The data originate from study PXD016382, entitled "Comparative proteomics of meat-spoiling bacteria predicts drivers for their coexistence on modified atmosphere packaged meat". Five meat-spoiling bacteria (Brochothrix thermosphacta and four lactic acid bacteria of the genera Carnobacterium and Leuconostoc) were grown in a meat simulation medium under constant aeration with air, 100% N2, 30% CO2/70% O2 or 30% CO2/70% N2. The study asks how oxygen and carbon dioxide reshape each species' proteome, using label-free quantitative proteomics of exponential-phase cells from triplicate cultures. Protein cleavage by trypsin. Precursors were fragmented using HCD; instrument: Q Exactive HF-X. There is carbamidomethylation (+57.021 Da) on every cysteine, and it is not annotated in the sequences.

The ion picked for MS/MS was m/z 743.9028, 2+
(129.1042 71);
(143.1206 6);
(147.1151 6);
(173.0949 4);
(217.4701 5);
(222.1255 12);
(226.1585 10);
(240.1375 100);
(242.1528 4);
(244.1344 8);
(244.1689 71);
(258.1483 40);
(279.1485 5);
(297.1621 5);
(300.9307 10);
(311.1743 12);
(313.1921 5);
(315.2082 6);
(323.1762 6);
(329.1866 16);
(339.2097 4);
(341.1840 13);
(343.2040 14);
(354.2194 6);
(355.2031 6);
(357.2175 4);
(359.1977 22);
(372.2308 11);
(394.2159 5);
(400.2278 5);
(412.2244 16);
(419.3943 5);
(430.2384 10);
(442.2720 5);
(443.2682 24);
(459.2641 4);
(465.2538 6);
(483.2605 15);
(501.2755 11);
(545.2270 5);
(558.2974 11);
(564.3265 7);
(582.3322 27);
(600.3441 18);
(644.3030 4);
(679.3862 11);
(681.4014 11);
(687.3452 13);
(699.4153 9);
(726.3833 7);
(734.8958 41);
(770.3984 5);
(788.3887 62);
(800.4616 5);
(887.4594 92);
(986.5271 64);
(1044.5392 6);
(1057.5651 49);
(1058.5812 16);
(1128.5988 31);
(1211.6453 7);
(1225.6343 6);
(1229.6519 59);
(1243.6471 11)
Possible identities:
* EKTAAVVTEDAQPK, confident, 99%
Chemical formula: C63H107N17O24
Theoretical neutral mass: 1485.7675 Da
Precursor mass error: +15.8 ppm
Matched intensity: 86%
Backbone bonds with an ion: 13 of 13
Protein match: PTS system mannose-specific EIIAB component (CKN69_02930, A0A2R8A4Z0)
Position in protein: 137-150
Protein's organism: Carnobacterium divergens
Measured neutral mass: 1485.791 Da
Residues whose order the peaks leave open: none
What each peak is:
(129.1042 71) y1-H2O+;
(143.1206 6) ?;
(147.1151 6) y1+;
(173.0949 4) internal TA;
(217.4701 5) ?;
(222.1255 12) ?;
(226.1585 10) y2-H2O+;
(240.1375 100) b2-H2O+;
(242.1528 4) internal AAV;
(244.1344 8) internal TAA;
(244.1689 71) y2+;
(258.1483 40) b2+;
(279.1485 5) ?;
(297.1621 5) internal AQP;
(300.9307 10) ?;
(311.1743 12) ?;
(313.1921 5) ?;
(315.2082 6) ?;
(323.1762 6) ?;
(329.1866 16) ?;
(339.2097 4) ?;
(341.1840 13) b3-H2O+;
(343.2040 14) internal TAAV;
(354.2194 6) y3-H2O+;
(355.2031 6) y3-NH3+;
(357.2175 4) ?;
(359.1977 22) b3+;
(372.2308 11) y3+;
(394.2159 5) ?;
(400.2278 5) ?;
(412.2244 16) b4-H2O+;
(419.3943 5) ?;
(430.2384 10) b4+;
(442.2720 5) ?;
(443.2682 24) y4+;
(459.2641 4) ?;
(465.2538 6) b9++;
(483.2605 15) b5-H2O+;
(501.2755 11) b5+;
(545.2270 5) ?;
(558.2974 11) y5+;
(564.3265 7) ?;
(582.3322 27) b6-H2O+;
(600.3441 18) b6+;
(644.3030 4) ?;
(679.3862 11) y13++;
(681.4014 11) b7-H2O+;
(687.3452 13) y6+;
(699.4153 9) b7+;
(726.3833 7) ?;
(734.8958 41) precursor-H2O++;
(770.3984 5) ?;
(788.3887 62) y7+;
(800.4616 5) b8+;
(887.4594 92) y8+;
(986.5271 64) y9+;
(1044.5392 6) b10+;
(1057.5651 49) y10+;
(1058.5812 16) ?;
(1128.5988 31) y11+;
(1211.6453 7) y12-H2O+;
(1225.6343 6) b12-H2O+;
(1229.6519 59) y12+;
(1243.6471 11) b12+